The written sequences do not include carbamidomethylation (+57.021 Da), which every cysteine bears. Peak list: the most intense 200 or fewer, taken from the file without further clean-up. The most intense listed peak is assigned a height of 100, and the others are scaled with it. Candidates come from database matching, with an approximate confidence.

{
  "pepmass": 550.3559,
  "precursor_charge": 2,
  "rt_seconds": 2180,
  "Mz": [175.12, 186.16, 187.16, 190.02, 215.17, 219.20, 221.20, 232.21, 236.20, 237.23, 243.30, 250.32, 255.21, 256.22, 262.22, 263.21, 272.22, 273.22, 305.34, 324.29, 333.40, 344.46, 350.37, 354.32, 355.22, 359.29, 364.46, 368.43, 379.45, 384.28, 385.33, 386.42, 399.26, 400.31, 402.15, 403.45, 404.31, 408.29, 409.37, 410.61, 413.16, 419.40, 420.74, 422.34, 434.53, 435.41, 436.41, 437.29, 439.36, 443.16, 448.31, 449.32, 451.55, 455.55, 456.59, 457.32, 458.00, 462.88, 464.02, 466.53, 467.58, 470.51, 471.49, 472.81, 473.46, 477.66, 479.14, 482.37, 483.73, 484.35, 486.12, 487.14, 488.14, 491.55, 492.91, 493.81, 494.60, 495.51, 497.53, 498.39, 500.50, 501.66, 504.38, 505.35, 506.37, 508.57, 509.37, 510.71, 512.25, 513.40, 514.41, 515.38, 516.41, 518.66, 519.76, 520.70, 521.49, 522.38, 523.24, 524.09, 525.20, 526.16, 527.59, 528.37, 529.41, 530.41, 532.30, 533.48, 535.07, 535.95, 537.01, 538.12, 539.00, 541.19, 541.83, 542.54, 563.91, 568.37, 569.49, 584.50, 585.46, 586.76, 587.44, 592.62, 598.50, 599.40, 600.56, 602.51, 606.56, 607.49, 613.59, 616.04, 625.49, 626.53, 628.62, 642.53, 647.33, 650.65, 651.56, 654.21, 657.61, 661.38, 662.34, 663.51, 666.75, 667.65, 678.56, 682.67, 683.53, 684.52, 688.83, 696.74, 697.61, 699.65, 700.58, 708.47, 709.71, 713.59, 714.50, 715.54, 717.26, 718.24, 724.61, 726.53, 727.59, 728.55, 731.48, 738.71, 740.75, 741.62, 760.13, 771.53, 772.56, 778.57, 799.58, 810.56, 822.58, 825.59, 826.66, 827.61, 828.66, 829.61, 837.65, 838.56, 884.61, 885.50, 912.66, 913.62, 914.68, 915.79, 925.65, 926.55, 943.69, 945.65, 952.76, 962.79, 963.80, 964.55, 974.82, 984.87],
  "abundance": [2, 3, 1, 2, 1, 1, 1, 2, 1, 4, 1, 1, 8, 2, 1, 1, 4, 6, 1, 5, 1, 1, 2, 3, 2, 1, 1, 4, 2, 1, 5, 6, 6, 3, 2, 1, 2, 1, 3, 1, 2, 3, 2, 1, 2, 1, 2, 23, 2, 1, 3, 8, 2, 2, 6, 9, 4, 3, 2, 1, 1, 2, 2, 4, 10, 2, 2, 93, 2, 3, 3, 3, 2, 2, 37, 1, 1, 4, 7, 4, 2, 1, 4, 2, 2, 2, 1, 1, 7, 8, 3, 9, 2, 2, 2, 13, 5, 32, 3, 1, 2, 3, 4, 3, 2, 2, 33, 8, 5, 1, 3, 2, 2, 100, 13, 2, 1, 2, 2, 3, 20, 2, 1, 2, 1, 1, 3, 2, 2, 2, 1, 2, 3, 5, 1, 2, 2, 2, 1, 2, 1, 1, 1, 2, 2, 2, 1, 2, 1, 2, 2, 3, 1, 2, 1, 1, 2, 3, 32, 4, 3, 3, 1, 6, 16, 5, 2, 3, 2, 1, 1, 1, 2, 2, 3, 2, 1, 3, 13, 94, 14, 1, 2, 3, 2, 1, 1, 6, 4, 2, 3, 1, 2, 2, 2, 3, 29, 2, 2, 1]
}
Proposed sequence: K(+8)K(+8)IESLLSR(+10)
Confidence: 99%
Other candidates: none
Modifications: a heavy SILAC label on K1, a heavy SILAC label on K2 and a heavy SILAC label on R9 | Molecular formula: C29[13C]18H88N6[15N]8O14 | Monoisotopic mass: 1098.6971 Da | Mass error: +0.1 ppm | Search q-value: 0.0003 | Observed mass: 1098.697 Da | Order not fixed by the main ion series: S8-R9
Peak identities:
ion	m/z
y2 +SR(+10)	272.22
y3 +L	385.33
y5 +SL	585.46
y6 +E	714.50
y7 +I	827.61
y8 +K(+8)	963.80
y8^2	482.37
b2 +K(+8)K(+8)	273.22
b3 +I	386.42
b4 +E	515.38
b5 +S	602.51
b7 +LL	828.66
y8-H2O	945.65
y8-H2O^2	473.46
b3-H2O	368.43
b4-H2O	497.53
b5-H2O	584.50
p-H2O^2	541.19
b4 13C	516.41
b7 13C	829.61

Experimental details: The sample under study is from Staphylococcus aureus subsp. aureus str. Newman. Peptides were produced with trypsin as the protease. Dissociation method: CID. Expect fragment mass errors of up to 0.5 m/z.